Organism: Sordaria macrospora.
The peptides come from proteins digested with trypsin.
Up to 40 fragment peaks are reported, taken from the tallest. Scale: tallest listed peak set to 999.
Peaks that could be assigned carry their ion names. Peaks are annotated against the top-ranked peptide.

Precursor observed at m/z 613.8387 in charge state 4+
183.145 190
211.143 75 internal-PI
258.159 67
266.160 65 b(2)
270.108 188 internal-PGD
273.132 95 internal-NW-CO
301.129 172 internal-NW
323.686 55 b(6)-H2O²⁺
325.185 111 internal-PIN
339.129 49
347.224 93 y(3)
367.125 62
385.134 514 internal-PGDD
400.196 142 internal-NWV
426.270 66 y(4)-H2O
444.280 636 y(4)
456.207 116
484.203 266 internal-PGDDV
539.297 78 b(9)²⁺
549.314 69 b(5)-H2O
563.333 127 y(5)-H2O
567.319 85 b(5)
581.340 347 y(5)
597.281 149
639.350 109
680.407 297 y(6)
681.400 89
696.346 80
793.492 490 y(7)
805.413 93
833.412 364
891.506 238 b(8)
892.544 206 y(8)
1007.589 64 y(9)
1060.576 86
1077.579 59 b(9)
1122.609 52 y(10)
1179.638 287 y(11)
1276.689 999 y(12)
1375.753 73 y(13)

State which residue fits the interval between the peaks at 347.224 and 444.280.
Gap 97.056: proline (P), residue mass 97.053.

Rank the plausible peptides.
HKVTTPINWVPGDDVIVHPSIK [0.99]

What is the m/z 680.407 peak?
The peak at m/z 680.407 comes from y(6), that is, the last 6 residues (VHPSIK), charge 1+.

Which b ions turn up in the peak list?
b2, b5, b8 and b9.

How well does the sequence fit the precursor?
The theoretical m/z is 613.8391, which gives an error of -0.7 ppm.